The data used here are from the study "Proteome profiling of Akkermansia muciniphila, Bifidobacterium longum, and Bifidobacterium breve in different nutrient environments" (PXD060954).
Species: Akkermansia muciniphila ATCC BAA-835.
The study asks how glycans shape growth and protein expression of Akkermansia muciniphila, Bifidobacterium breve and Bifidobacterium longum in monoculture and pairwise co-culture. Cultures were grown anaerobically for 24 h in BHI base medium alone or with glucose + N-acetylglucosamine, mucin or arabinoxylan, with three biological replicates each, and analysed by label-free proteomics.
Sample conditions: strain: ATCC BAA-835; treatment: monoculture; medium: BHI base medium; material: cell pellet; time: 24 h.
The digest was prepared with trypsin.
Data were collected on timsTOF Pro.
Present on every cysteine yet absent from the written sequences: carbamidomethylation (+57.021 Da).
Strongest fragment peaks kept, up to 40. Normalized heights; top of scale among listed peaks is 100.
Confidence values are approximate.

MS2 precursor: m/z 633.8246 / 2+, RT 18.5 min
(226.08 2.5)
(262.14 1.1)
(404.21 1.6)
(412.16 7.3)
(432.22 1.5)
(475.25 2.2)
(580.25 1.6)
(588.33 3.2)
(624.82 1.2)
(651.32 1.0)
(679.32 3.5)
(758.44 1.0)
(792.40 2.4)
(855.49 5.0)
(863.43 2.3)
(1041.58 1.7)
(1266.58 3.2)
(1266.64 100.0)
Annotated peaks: {"226.08": "b2", "262.14": "y2", "404.21": "y4", "412.16": "b3", "475.25": "y5", "580.25": "b5", "588.33": "y6", "624.82": "prec-H2O++", "651.32": "a6", "679.32": "b6", "758.44": "y8", "792.40": "b7", "855.49": "y9", "863.43": "b8", "1041.58": "y10", "1266.64": "prec"}
Matches:
  QD[Dehydrated]WPAVIAAADK - 0.90
Formula: C58H87N15O17; Share of listed intensity explained: 97%; Cleavages seen: 8 of 11; Protein: Tetratricopeptide TPR_2 repeat protein (Amuc_0544, B2UP12); Taxon: Akkermansia muciniphila